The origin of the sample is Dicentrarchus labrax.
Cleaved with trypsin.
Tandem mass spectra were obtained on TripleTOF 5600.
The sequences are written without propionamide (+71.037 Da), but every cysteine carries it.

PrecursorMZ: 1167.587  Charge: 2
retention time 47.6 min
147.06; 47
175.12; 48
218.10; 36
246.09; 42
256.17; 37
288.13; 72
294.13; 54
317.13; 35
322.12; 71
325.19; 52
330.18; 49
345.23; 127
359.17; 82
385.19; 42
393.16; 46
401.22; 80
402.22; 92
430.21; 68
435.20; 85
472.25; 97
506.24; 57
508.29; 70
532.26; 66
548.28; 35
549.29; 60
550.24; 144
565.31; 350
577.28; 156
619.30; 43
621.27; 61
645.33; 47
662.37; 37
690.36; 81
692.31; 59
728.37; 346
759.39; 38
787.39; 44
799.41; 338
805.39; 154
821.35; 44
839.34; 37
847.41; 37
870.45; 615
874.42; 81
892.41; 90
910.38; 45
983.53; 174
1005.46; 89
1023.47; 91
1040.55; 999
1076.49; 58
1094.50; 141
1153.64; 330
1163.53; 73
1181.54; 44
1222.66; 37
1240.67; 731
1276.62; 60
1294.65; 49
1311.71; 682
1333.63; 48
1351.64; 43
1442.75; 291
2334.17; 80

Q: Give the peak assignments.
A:
175.12	y1
345.23	y3
508.29	y4
565.31	y5
728.37	y6
799.41	y7
870.45	y8
983.53	y9
1040.55	y10
1153.64	y11
1240.67	y12
1311.71	y13
1442.75	y14
256.17	b3
430.21	b4
577.28	b5
690.36	b6
805.39	b7
1023.47	b9
1094.50	b10
1181.54	b11
1351.64	b13
548.28	y5-NH3
1222.66	y12-H2O
787.39	b7-H2O
874.42	b8-H2O
1005.46	b9-H2O
1076.49	b10-H2O
1163.53	b11-H2O
1276.62	b12-H2O
1333.63	b13-H2O
402.22	a4
549.29	a5
662.37	a6
2334.17	prec
218.10	int(AC-CO)
246.09	int(AC)
294.13	int(CF-CO)
317.13	int(AAC)
322.12	int(CF)
393.16	int(ACF)
435.20	int(CFL)
506.24	int(ACFL)
550.24	int(CFLD)

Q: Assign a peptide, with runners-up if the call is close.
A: LAACFLDSMASLGLAAYGYGIR
Match confidence: very high, 99%

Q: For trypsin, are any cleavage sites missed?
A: Missed cleavages: none.

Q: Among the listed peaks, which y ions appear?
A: y1, y3, y4, y5, y6, y7, y8, y9, y10, y11, y12, y13 and y14.

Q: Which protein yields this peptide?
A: Alpha-1,4 glucan phosphorylase (sf1, A0A8C4HS23), residues 541 to 562; the same sequence is also encoded elsewhere (other genes: 8).